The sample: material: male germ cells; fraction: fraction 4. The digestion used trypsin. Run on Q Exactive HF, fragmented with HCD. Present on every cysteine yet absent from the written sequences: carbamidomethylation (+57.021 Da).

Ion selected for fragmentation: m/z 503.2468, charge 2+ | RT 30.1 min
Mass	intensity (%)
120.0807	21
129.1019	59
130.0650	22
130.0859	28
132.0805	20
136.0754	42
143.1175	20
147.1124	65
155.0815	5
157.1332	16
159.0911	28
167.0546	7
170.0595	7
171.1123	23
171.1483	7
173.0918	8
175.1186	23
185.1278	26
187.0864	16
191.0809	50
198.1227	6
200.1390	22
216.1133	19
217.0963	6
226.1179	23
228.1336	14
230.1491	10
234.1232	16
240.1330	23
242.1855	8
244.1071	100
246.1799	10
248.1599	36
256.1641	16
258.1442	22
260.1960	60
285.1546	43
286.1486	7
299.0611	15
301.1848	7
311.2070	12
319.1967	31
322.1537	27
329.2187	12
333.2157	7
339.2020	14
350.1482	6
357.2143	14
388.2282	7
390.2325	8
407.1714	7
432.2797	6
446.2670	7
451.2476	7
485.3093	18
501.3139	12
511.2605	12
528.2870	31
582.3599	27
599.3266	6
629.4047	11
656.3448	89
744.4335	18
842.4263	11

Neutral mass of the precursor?
That works out to 1004.479 Da: (m/z − 1.00728) × 2.

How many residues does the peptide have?
Peptide length = 8 residues.

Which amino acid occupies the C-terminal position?
R = arginine.

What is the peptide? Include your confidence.
YWGAPQQR, probability 99%

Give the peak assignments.
* 136.0754 = imm. Y
* 159.0911 = imm. W
* 175.1186 = y1
* 226.1179 = internal GAP
* 286.1486 = y2-NH3
* 322.1537 = a2
* 350.1482 = b2
* 407.1714 = b3
* 511.2605 = y4-NH3
* 528.2870 = y4
* 599.3266 = y5
* 656.3448 = y6
* 842.4263 = y7
Likely co-fragmented peptide: NFDKLNVR/2 at m/z 503.28, with y3 388.2282, y4 501.3139, y5 629.4047, y6 744.4335